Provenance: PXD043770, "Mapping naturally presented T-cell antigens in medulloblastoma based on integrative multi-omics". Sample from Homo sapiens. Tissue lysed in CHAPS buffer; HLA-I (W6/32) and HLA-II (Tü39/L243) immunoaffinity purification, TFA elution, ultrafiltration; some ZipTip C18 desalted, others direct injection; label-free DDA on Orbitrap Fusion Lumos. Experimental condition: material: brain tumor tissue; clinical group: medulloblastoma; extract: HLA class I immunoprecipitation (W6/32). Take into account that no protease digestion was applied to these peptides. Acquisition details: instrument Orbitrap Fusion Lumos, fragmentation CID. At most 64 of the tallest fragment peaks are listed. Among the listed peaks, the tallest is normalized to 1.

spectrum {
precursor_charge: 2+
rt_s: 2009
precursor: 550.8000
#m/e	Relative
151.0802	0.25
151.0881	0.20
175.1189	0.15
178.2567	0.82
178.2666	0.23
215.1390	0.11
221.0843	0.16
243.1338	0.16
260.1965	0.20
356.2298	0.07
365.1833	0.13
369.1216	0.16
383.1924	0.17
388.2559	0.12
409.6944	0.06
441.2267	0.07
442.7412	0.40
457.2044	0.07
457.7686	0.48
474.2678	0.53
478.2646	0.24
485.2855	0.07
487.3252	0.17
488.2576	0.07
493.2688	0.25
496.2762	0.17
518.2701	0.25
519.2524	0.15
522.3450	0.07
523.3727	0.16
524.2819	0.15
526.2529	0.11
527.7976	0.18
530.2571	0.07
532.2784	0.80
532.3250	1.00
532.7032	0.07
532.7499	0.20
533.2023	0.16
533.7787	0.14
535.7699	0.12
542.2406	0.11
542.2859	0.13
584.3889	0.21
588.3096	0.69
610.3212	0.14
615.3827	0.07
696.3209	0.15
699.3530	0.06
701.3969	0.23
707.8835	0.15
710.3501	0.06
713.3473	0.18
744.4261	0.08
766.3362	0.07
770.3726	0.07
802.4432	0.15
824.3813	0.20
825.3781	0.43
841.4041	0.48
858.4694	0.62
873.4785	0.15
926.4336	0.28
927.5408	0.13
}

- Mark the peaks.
  * 260.1965 = y2
* 388.2559 = y3
* 487.3252 = y4
* 615.3827 = y5
* 744.4261 = y6
* 858.4694 = y7
* 243.1338 = b2
* 713.3473 = b6
* 841.4041 = b7
* 696.3209 = b6-NH3
* 824.3813 = b7-NH3
* 215.1390 = a2
* 542.2859 = parent-NH3(2+)

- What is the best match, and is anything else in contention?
  LENEQVQKL 99%
Probably mixed in: EVATLNPTTR/2 at m/z 551.30, with y1 175.1189, y4 474.2678, y5 588.3096, y6 701.3969, y7 802.4432, y8 873.4785